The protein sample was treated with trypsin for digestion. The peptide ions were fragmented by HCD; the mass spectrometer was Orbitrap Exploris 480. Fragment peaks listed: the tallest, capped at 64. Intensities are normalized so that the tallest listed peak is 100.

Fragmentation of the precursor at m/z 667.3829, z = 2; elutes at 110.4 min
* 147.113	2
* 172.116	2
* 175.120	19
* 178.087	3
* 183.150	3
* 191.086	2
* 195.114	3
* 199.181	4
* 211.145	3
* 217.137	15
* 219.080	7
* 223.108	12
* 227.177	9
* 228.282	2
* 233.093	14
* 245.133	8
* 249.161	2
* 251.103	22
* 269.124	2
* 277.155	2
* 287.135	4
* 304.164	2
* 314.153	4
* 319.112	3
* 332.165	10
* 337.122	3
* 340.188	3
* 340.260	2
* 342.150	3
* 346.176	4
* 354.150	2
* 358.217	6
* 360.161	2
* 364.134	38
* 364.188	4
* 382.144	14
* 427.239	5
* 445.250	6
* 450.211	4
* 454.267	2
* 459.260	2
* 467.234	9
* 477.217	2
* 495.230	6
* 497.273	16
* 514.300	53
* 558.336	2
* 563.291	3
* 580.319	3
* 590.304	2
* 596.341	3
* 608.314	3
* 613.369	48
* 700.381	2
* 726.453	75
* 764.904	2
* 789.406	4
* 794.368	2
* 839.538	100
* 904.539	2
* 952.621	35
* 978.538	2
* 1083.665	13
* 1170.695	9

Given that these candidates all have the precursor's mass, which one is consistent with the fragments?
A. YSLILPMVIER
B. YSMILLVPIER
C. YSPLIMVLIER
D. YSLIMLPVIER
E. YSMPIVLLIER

B, peptide YSMILLVPIER. Matched b and y ions per candidate: 6 for A, 13 for B, 5 for C, 9 for D and 7 for E.

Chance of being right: 99%
Identified fragments:
y1 175.120
y2 304.164
y4 514.300
y5 613.369
y6 726.453
y7 839.538
y8 952.621
y9 1083.665
y10 1170.695
b2 251.103
b3 382.144
b4 495.230
b5 608.314
y2-17 287.135
y4-17 497.273
y5-17 596.341
b2-18 233.093
b3-18 364.134
b4-18 477.217
b5-18 590.304
a2 223.108
a3 354.150
a4 467.234
a5 580.319
internal PI-28 183.150
internal SM-28 191.086
internal IL-28 199.181
internal PI 211.145
internal MI-28 217.137
internal SM 219.080
internal IL 227.177
internal MI 245.133
internal SMI-18 314.153
internal SMI 332.165
internal PIE 340.188
internal ILL 340.260
internal MIL 358.217
internal SMIL 445.250